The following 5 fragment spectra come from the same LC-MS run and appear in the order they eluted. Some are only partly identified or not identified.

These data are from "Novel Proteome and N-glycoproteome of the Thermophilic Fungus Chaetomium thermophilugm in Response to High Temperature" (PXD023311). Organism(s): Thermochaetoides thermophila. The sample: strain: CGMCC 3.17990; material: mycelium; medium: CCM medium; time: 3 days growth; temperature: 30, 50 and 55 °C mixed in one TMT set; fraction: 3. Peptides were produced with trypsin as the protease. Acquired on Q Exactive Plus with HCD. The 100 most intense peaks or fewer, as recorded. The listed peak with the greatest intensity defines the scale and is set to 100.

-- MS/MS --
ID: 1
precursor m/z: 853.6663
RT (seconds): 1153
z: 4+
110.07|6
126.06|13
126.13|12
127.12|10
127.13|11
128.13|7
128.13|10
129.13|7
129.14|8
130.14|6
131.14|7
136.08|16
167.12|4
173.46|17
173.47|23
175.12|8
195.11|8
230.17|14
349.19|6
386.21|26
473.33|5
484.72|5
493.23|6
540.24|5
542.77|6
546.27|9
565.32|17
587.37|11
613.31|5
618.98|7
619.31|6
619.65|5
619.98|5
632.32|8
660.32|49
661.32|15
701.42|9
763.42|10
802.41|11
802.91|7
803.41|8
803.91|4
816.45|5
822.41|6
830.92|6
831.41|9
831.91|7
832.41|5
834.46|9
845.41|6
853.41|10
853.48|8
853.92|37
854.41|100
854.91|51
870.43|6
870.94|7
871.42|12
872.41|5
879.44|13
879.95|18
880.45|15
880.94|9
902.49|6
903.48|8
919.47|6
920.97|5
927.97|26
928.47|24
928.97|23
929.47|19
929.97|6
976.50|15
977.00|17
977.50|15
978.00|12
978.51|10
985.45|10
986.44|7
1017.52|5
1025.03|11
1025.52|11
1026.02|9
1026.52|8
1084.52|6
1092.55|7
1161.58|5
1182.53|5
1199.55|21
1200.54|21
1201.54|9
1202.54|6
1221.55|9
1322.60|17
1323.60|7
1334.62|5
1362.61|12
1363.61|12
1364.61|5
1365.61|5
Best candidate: [TMT6plex]-DSNNPNNVDYPPPPGPPPSHANSN[Deamidated]NNK[TMT6plex]P selected as M+1
How sure: high, 90%
PTMs: a TMT 6/10/11-plex tag on the N-terminus, deamidation on N24 and a TMT 6/10/11-plex tag on K27
Peaks accounted for: [(110.07, "imm(H)"), (126.13, "reporter ion"), (127.12, "reporter ion"), (127.13, "reporter ion"), (128.13, "reporter ion"), (128.13, "reporter ion"), (129.13, "reporter ion"), (129.14, "reporter ion"), (130.14, "reporter ion"), (131.14, "reporter ion"), (136.08, "imm(Y)"), (167.12, "int PP-CO"), (195.11, "int PP"), (230.17, "intact tag"), (349.19, "int PPPG"), (473.33, "y2"), (540.24, "int PNNVD"), (546.27, "b3"), (587.37, "y3"), (613.31, "y9++"), (618.98, "y16+++"), (619.31, "y16+++ isotope"), (619.65, "y16+++ 2nd isotope"), (619.98, "y16+++ 3rd isotope"), (632.32, "a4"), (660.32, "b4"), (661.32, "b4 isotope"), (701.42, "y4"), (802.41, "y13++"), (802.91, "y13++ isotope"), (803.41, "y13++ 2nd isotope"), (803.91, "y13++ 3rd isotope"), (816.45, "y5"), (822.41, "y14-NH3++"), (830.92, "y14++"), (831.41, "y14++ isotope"), (831.91, "y14++ 2nd isotope"), (832.41, "y14++ 3rd isotope"), (870.43, "y15-H2O++"), (870.94, "y15-NH3++"), (871.42, "b6"), (879.44, "y15++"), (879.95, "y15++ isotope"), (880.45, "y15++ 2nd isotope"), (880.94, "y15++ 3rd isotope"), (903.48, "y6"), (927.97, "y16++"), (928.47, "y16++ isotope"), (928.97, "y16++ 2nd isotope"), (929.47, "y16++ 3rd isotope"), (976.50, "y17++"), (977.00, "y17++ isotope"), (977.50, "y17++ 2nd isotope"), (978.00, "y17++ 3rd isotope"), (985.45, "b7"), (1017.52, "y7"), (1025.03, "y18++"), (1025.52, "y18++ isotope"), (1026.02, "y18++ 2nd isotope"), (1026.52, "y18++ 3rd isotope"), (1084.52, "b8"), (1182.53, "b9-NH3"), (1199.55, "b9"), (1334.62, "a10"), (1362.61, "b10"), (1363.61, "b10 isotope"), (1364.61, "b10 2nd isotope"), (1365.61, "b10 3rd isotope")]

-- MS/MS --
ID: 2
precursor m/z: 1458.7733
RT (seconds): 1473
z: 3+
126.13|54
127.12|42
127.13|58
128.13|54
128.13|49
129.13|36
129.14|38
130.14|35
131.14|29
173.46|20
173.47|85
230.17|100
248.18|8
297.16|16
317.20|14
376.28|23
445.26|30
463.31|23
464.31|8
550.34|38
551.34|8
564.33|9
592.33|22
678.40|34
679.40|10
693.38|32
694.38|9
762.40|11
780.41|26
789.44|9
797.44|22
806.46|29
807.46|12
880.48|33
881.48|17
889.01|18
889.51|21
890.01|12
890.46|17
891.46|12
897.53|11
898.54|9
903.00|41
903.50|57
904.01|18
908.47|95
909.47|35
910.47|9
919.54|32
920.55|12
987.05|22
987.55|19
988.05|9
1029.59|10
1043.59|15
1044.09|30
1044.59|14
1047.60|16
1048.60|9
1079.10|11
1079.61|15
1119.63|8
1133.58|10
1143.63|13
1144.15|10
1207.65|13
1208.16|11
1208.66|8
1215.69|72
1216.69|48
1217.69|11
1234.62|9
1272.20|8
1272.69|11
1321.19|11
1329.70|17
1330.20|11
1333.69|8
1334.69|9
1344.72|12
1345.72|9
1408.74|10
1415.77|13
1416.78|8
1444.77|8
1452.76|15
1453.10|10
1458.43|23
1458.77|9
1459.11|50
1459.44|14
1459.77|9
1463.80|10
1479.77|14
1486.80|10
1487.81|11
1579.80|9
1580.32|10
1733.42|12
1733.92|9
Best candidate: [TMT6plex]-SQFTSQPQTVNK[TMT6plex]PALAQEQDSAAAAEPAQLQQSSK[TMT6plex] selected as M+2
How sure: high, 90%
PTMs: a TMT 6/10/11-plex tag on the N-terminus, a TMT 6/10/11-plex tag on K12 and a TMT 6/10/11-plex tag on K35
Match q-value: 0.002
Peaks accounted for: [(126.13, "reporter ion"), (127.12, "reporter ion"), (127.13, "reporter ion"), (128.13, "reporter ion"), (128.13, "reporter ion"), (129.13, "reporter ion"), (129.14, "reporter ion"), (130.14, "reporter ion"), (131.14, "reporter ion"), (230.17, "intact tag"), (297.16, "int PAQ"), (317.20, "b1"), (376.28, "y1"), (445.26, "b2"), (463.31, "y2"), (464.31, "y2 isotope"), (550.34, "y3"), (551.34, "y3 isotope"), (564.33, "a3"), (592.33, "b3"), (678.40, "y4"), (679.40, "y4 isotope"), (693.38, "b4"), (694.38, "b4 isotope"), (762.40, "b5-H2O"), (780.41, "b5"), (789.44, "y5-NH3"), (806.46, "y5"), (807.46, "y5 isotope"), (880.48, "a6"), (881.48, "a6 isotope"), (890.46, "b6-H2O"), (891.46, "b6-H2O isotope"), (897.53, "int PQTVNK[TMT6plex]"), (898.54, "int PQTVNK[TMT6plex] isotope"), (903.00, "b12++"), (903.50, "b12++ isotope"), (904.01, "b12++ 2nd isotope"), (908.47, "b6"), (909.47, "b6 isotope"), (910.47, "b6 2nd isotope"), (919.54, "y6"), (920.55, "y6 isotope"), (987.05, "b14++"), (987.55, "b14++ isotope"), (988.05, "b14++ 2nd isotope"), (1029.59, "y7-H2O"), (1043.59, "b15++"), (1044.09, "b15++ isotope"), (1044.59, "b15++ 2nd isotope"), (1047.60, "y7"), (1048.60, "y7 isotope"), (1079.10, "b16++"), (1079.61, "b16++ isotope"), (1133.58, "b8"), (1207.65, "b18++"), (1208.16, "b18++ isotope"), (1208.66, "b18++ 2nd isotope"), (1215.69, "y9"), (1216.69, "y9 isotope"), (1217.69, "y9 2nd isotope"), (1234.62, "b9"), (1333.69, "b10"), (1334.69, "b10 isotope"), (1344.72, "y10"), (1345.72, "y10 isotope"), (1415.77, "y11"), (1416.78, "y11 isotope"), (1486.80, "y12"), (1487.81, "y12 isotope")]

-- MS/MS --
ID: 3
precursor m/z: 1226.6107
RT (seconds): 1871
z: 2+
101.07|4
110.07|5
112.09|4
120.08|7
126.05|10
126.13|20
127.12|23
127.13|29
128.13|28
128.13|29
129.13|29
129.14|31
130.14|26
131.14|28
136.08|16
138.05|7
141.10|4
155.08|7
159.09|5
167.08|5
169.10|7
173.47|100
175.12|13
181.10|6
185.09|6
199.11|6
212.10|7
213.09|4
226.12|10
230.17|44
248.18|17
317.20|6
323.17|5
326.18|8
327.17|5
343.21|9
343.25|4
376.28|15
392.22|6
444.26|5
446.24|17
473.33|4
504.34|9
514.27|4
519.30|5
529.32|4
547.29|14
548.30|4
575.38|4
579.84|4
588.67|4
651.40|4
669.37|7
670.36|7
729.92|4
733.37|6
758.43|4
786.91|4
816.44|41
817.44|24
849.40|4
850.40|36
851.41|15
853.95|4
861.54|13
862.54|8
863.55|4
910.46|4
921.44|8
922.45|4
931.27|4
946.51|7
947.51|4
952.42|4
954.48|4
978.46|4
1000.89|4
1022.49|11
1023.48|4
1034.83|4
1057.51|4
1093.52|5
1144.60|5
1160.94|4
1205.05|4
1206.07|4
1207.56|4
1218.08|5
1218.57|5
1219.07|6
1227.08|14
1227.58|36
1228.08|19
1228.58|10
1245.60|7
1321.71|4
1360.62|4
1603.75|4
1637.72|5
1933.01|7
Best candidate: [TMT6plex]-SETWNATAN[Deamidated]QWDFPQTPAR selected as M+2
How sure: moderate, 80%
Other possibilities: [TMT6plex]-SETWNATANQWDFPQTPAR selected as M+3 [very low, 5%]
The extra dalton could be deamidation or an isotope peak.
Peaks accounted for (first sequence): [(101.07, "imm(Q)"), (112.09, "imm(R-NH3)"), (120.08, "imm(F)"), (126.13, "reporter ion"), (127.12, "reporter ion"), (127.13, "reporter ion"), (128.13, "reporter ion"), (128.13, "reporter ion"), (129.13, "reporter ion"), (129.14, "reporter ion"), (130.14, "reporter ion"), (131.14, "reporter ion"), (159.09, "imm(W)"), (175.12, "y1"), (230.17, "intact tag"), (317.20, "b1"), (326.18, "y3-NH3"), (327.17, "int PQT"), (343.21, "y3"), (444.26, "y4"), (446.24, "b2"), (519.30, "a3"), (547.29, "b3"), (548.30, "b3 isotope"), (669.37, "y6"), (733.37, "b4"), (816.44, "y7"), (817.44, "y7 isotope"), (850.40, "y15-H2O++"), (1245.60, "y10"), (1360.62, "y11"), (1603.75, "y14")]

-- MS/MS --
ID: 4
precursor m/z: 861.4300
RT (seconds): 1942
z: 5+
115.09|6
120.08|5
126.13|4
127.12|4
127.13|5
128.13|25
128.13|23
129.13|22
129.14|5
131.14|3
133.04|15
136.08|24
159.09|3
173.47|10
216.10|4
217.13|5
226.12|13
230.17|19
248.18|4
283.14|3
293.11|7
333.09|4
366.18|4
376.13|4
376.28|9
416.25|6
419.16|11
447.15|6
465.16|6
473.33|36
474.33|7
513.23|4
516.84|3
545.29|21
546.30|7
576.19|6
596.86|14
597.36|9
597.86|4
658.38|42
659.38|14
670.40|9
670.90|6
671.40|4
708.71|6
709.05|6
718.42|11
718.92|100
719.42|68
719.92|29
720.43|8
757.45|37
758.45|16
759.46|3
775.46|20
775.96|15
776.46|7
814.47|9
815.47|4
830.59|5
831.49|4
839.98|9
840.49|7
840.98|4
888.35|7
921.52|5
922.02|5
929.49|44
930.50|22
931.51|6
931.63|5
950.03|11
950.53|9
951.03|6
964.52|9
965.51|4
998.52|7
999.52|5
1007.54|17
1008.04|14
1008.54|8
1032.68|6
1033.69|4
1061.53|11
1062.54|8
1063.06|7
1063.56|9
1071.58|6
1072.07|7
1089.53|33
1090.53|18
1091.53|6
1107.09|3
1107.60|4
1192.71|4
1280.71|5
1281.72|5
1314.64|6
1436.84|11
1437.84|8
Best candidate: [TMT6plex]-WELVGDC[Carbamidomethyl]PQGTEC[Carbamidomethyl]TNLAQN[Deamidated]GYELPFC[Carbamidomethyl]TTK[TMT6plex]PK[TMT6plex] selected as M+1
How sure: high, 85%
Other possibilities: [TMT6plex]-WELVGDC[Carbamidomethyl]PQGTEC[Carbamidomethyl]TN[Deamidated]LAQN[Deamidated]GYELPFC[Carbamidomethyl]TTK[TMT6plex]PK[TMT6plex] [very low, 5%]
The extra dalton could be deamidation or an isotope peak.
PTMs: a TMT 6/10/11-plex tag on the N-terminus, carbamidomethylation on C7, carbamidomethylation on C13, deamidation on N19, carbamidomethylation on C26, a TMT 6/10/11-plex tag on K29 and a TMT 6/10/11-plex tag on K31
Peaks accounted for (first sequence): [(120.08, "imm(F)"), (126.13, "reporter ion"), (127.12, "reporter ion"), (127.13, "reporter ion"), (128.13, "reporter ion"), (128.13, "reporter ion"), (129.13, "reporter ion"), (129.14, "reporter ion"), (131.14, "reporter ion"), (133.04, "imm(C(cam))"), (136.08, "imm(Y)"), (159.09, "imm(W)"), (216.10, "int TN"), (226.12, "int PQ"), (230.17, "intact tag"), (283.14, "int PQG"), (293.11, "int YE"), (333.09, "int GDC[Carbamidomethyl]"), (376.13, "int C[Carbamidomethyl]TN"), (376.28, "y1"), (416.25, "b1"), (465.16, "int N[Deamidated]GYE"), (473.33, "y2"), (474.33, "y2 isotope"), (513.23, "int PQGTE"), (516.84, "y5++"), (545.29, "b2"), (546.30, "b2 isotope"), (596.86, "y6++"), (597.36, "y6++ isotope"), (597.86, "y6++ 2nd isotope"), (658.38, "b3"), (659.38, "b3 isotope"), (670.40, "y7++"), (670.90, "y7++ isotope"), (671.40, "y7++ 2nd isotope"), (718.92, "y8++"), (719.42, "y8++ isotope"), (719.92, "y8++ 2nd isotope"), (720.43, "y8++ 3rd isotope"), (757.45, "b4"), (758.45, "b4 isotope"), (759.46, "b4 2nd isotope"), (775.46, "y9++"), (775.96, "y9++ isotope"), (776.46, "y9++ 2nd isotope"), (814.47, "b5"), (815.47, "b5 isotope"), (830.59, "y3"), (839.98, "y10++"), (840.49, "y10++ isotope"), (840.98, "y10++ 2nd isotope"), (921.52, "y11++"), (922.02, "y11++ isotope"), (929.49, "b6"), (930.50, "b6 isotope"), (931.51, "b6 2nd isotope"), (931.63, "y4"), (950.03, "y12++"), (950.53, "y12++ isotope"), (951.03, "y12++ 2nd isotope"), (964.52, "int PFC[Carbamidomethyl]TTK[TMT6plex]"), (1007.54, "y13++"), (1008.04, "y13++ isotope"), (1008.54, "y13++ 2nd isotope"), (1032.68, "y5"), (1033.69, "y5 isotope"), (1061.53, "a7"), (1062.54, "a7 isotope"), (1063.06, "y14-NH3++"), (1063.56, "y14-NH3++ isotope"), (1071.58, "y14++"), (1072.07, "y14++ isotope"), (1089.53, "b7"), (1090.53, "b7 isotope"), (1091.53, "b7 2nd isotope"), (1107.09, "y15++"), (1107.60, "y15++ isotope"), (1192.71, "y6"), (1314.64, "b9"), (1436.84, "y8"), (1437.84, "y8 isotope")]

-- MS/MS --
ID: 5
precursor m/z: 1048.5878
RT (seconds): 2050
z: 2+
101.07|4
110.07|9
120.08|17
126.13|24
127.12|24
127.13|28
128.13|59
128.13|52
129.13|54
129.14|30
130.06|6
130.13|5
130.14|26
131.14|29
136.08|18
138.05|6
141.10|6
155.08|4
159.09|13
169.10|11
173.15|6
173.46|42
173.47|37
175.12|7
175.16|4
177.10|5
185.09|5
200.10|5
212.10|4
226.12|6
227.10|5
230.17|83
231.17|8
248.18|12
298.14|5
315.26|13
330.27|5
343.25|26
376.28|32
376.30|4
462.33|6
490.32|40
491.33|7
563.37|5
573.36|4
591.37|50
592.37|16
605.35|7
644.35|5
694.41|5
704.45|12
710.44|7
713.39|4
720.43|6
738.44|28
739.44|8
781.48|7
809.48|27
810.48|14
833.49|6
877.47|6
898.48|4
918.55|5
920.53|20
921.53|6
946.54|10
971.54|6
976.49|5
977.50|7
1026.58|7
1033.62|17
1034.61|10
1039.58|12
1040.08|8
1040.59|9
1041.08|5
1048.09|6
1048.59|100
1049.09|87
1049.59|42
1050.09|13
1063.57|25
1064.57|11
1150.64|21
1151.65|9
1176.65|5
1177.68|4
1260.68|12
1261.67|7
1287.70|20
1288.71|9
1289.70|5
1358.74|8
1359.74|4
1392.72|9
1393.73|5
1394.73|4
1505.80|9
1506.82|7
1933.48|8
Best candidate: [TMT6plex]-LFTFAHN[Deamidated]LSEITNK[TMT6plex] selected as M+2
How sure: moderate, 65%
Other possibilities: [TMT6plex]-LFTFAHNLSEITNK[TMT6plex] selected as M+3 [very low, 20%]
The extra dalton could be deamidation or an isotope peak.
Peaks accounted for (first sequence): [(110.07, "imm(H)"), (120.08, "imm(F)"), (126.13, "reporter ion"), (127.12, "reporter ion"), (127.13, "reporter ion"), (128.13, "reporter ion"), (128.13, "reporter ion"), (129.13, "reporter ion"), (129.14, "reporter ion"), (130.13, "reporter ion"), (130.14, "reporter ion"), (131.14, "reporter ion"), (230.17, "intact tag"), (231.17, "intact tag isotope"), (315.26, "a1"), (343.25, "b1"), (376.28, "y1"), (462.33, "a2"), (490.32, "b2"), (491.33, "b2 isotope"), (563.37, "a3"), (573.36, "b3-H2O"), (591.37, "b3"), (592.37, "b3 isotope"), (704.45, "y4"), (710.44, "a4"), (720.43, "b4-H2O"), (738.44, "b4"), (739.44, "b4 isotope"), (781.48, "a5"), (809.48, "b5"), (810.48, "b5 isotope"), (833.49, "y5"), (920.53, "y6"), (921.53, "y6 isotope"), (946.54, "b6"), (1033.62, "y7")]